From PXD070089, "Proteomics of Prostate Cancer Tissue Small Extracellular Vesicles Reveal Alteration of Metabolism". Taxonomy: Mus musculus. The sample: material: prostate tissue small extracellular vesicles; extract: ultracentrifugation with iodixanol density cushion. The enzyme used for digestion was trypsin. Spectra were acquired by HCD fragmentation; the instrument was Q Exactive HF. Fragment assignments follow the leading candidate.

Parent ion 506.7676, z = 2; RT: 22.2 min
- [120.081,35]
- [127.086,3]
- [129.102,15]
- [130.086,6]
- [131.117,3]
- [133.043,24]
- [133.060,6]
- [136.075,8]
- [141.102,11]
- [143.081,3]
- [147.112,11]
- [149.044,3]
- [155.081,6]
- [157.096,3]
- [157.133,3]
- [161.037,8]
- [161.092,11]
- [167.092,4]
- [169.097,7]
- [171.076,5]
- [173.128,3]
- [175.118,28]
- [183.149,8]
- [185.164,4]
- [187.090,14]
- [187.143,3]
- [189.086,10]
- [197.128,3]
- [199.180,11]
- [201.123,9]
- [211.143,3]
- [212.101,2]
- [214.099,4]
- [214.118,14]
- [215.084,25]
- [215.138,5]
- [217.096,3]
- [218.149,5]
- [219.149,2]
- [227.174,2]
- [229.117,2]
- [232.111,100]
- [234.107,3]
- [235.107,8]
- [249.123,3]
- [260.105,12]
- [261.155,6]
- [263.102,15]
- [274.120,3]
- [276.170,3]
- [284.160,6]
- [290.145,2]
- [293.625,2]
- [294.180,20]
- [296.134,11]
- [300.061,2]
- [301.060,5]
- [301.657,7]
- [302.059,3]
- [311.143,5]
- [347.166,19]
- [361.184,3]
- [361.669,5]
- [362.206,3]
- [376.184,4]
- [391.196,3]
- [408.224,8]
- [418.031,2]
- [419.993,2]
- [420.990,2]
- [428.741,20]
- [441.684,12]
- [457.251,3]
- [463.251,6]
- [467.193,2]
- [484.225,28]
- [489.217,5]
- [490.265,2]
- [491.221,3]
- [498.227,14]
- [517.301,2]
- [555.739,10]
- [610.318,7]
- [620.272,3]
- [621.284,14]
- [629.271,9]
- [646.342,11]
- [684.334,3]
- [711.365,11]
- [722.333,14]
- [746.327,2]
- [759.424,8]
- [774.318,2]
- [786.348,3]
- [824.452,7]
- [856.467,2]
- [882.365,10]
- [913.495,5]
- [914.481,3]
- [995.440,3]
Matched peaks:
ion	m/z
y(1)+ +K	147.112
y(2)+ +N	261.155
y(3)+ +T	362.206
y(4)+ +T	463.251
y(5)+ +F	610.318
y(6)+ +T	711.365
y(7)+ +L	824.452
b(2)+ +TS	189.086
y(1)-H2O+	129.102
y(1)-NH3+	130.086
b(2)-H2O+	171.076
b(3)-H2O+	284.160
a(2)+	161.092
imm(F)	120.081
Peptide candidates:
  TSLTFTTNK, 0.98
Modified residues: none | Chemical formula: C44H73N11O16 | Theoretical neutral mass: 1011.5237 Da | Mass error: -3.0 ppm | Share of listed intensity explained: 17% | Cleavages seen: 7 of 8 | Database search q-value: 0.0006 | Observed mass: 1011.521 Da | Peptide ends: one end was not made by the enzyme | Residues the ladder does not order: T1-S2